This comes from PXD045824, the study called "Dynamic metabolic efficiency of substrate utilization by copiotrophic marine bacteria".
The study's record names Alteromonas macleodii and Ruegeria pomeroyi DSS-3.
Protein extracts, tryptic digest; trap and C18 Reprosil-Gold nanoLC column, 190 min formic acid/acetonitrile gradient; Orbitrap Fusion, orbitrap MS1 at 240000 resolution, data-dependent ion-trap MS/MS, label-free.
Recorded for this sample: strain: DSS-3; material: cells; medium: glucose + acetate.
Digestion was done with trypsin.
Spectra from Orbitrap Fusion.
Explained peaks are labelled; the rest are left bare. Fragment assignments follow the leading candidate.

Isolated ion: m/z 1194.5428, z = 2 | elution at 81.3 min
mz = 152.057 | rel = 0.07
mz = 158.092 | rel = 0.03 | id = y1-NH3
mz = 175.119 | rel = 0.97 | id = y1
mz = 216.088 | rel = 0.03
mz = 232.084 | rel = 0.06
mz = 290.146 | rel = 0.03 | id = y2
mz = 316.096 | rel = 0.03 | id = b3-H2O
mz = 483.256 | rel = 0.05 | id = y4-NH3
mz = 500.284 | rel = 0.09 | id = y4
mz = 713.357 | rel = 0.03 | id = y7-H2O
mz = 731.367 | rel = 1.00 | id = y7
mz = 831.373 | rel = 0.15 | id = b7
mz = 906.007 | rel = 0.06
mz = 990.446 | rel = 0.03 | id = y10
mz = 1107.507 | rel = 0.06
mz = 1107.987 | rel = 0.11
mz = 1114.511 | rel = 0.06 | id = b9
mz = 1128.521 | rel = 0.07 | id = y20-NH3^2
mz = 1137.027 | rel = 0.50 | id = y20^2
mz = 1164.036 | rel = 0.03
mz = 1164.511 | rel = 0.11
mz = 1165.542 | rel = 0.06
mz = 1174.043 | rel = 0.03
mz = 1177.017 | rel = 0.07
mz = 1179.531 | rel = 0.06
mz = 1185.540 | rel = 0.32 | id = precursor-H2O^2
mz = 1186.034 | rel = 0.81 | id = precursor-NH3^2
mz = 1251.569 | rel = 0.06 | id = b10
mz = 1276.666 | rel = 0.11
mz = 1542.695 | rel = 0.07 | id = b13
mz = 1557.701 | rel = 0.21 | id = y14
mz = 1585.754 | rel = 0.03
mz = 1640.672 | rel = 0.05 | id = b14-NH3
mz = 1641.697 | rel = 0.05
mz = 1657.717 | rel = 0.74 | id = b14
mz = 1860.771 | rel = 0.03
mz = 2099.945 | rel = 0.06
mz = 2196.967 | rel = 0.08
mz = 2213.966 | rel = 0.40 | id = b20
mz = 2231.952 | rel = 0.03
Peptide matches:
1. DMSVQNRPWHFGSDGSSPIDR | 99%
Formula: C101H150N32O34S
Monoisotopic mass: 2387.0713 Da
Share of listed intensity explained: 83%
Bond coverage: 10 of 20
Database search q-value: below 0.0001
From protein: Lipoprotein, putative (SPO0076, Q5LWN5)
Residues: 85-105
Taxon: Ruegeria pomeroyi
Order taken from the database: M2-R7, P8-W9, G12-S13, G15-S17, P18-I19